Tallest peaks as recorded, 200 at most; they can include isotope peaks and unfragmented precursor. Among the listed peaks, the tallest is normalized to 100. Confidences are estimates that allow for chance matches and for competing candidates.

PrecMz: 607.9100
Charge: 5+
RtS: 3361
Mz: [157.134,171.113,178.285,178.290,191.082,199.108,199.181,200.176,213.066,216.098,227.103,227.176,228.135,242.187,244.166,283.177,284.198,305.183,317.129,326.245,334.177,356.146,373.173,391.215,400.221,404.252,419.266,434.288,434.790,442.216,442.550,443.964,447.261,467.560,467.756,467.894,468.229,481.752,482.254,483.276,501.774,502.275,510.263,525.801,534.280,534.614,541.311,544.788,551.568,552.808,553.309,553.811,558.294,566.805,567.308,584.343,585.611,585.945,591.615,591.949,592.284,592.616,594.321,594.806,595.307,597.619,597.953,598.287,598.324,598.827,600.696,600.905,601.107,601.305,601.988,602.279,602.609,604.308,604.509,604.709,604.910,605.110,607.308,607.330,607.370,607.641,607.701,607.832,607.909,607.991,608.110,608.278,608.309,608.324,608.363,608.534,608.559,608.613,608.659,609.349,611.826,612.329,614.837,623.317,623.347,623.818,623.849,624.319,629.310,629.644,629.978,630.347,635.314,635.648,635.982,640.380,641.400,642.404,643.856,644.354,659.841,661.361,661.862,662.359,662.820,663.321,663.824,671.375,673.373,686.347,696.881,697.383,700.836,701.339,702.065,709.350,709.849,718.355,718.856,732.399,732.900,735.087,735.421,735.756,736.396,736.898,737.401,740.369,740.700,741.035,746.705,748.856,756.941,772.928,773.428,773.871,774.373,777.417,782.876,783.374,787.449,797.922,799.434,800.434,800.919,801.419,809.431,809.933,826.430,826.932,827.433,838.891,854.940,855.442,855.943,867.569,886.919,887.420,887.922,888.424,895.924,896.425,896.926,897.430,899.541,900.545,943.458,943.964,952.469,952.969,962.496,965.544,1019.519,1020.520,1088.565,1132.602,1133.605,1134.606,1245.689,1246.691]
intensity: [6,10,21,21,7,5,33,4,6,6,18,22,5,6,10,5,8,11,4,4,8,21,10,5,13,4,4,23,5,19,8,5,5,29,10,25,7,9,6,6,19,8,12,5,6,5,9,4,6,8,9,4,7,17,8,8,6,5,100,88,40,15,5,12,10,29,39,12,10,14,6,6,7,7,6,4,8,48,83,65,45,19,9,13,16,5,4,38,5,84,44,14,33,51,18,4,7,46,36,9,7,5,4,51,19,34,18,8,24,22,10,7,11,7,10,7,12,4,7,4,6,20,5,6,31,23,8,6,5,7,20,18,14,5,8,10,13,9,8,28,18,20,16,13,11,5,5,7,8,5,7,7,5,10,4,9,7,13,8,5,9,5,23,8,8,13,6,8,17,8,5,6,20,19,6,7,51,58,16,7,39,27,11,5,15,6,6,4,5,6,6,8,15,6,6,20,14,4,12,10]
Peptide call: VKNELSQYGILPEEW[+3.9949]GGESQFVHVSAK
Posterior probability: 0.90
Not ruled out: nothing close
Monoisotopic mass: 3034.5036 Da | Bond coverage: 17 of 26 | Source protein: Translation initiation factor IF-2 (infB, P0A706) | Residues: 510-536 | Protein's organism: Escherichia coli
Annotation: 200.18 = a2, 284.20 = int. GIL, 305.18 = y3, 334.18 = int. YGI, 356.15 = int. PEE, 391.22 = b7-H2O 2+, 400.22 = b7 2+, 404.25 = y4, 447.26 = int. YGIL, 481.75 = b8 2+, 482.25 = b8 2+ isotope, 483.28 = int. FVHV, 501.77 = y9 2+, 502.28 = y9 2+ isotope, 510.26 = b9 2+, 541.31 = y5, 558.29 = b10-NH3 2+, 566.81 = b10 2+, 567.31 = b10 2+ isotope, 584.34 = b5, 594.81 = y11 2+, 595.31 = y11 2+ isotope, 597.62 = y16 3+, 597.95 = y16 3+ isotope, 598.29 = y16 3+ 2nd isotope, 604.31 = prec-H2O 5+, 604.51 = prec-NH3 5+, 604.71 = prec-NH3 5+ isotope, 604.91 = prec-NH3 5+ 2nd isotope, 605.11 = prec-NH3 5+ 3rd isotope, 607.91 = prec 5+, 614.84 = b11-NH3 2+, 623.32 = y12 2+, 623.35 = b11 2+, 623.82 = y12 2+ isotope, 623.85 = b11 2+ isotope, 624.32 = y12 2+ 2nd isotope, 635.31 = y17 3+, 635.65 = y17 3+ isotope, 635.98 = y17 3+ 2nd isotope, 640.38 = y6, 671.38 = b6, 709.35 = y13-H2O 2+, 709.85 = y13-H2O 2+ isotope, 718.36 = y13 2+, 718.86 = y13 2+ isotope, 736.40 = b13 2+, 736.90 = b13 2+ isotope, 737.40 = b13 2+ 2nd isotope, 773.87 = y14-H2O 2+, 774.37 = y14-H2O 2+ isotope, 782.88 = y14 2+, 783.37 = y14 2+ isotope, 787.45 = y7, 799.43 = b7, 800.43 = b7 isotope, 800.92 = b14 2+, 801.42 = b14 2+ isotope, 838.89 = y15-NH3 2+, 886.92 = y16-H2O 2+, 887.42 = y16-H2O 2+ isotope, 887.92 = y16-H2O 2+ 2nd isotope, 888.42 = y16-H2O 2+ 3rd isotope, 895.92 = y16 2+, 896.43 = y16 2+ isotope, 896.93 = y16 2+ 2nd isotope, 897.43 = y16 2+ 3rd isotope, 943.46 = y17-H2O 2+, 943.96 = y17-H2O 2+ isotope, 952.47 = y17 2+, 952.97 = y17 2+ isotope, 962.50 = b8, 1019.52 = b9, 1020.52 = b9 isotope, 1132.60 = b10, 1133.61 = b10 isotope, 1134.61 = b10 2nd isotope, 1245.69 = b11, 1246.69 = b11 isotope

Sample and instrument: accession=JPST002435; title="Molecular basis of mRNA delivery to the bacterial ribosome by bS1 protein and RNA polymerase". The analysed material came from Escherichia coli. The sample: fraction: peptide SEC fraction 7. The digest was prepared with trypsin. Fragmentation by HCD; spectra measured on Orbitrap Fusion Lumos.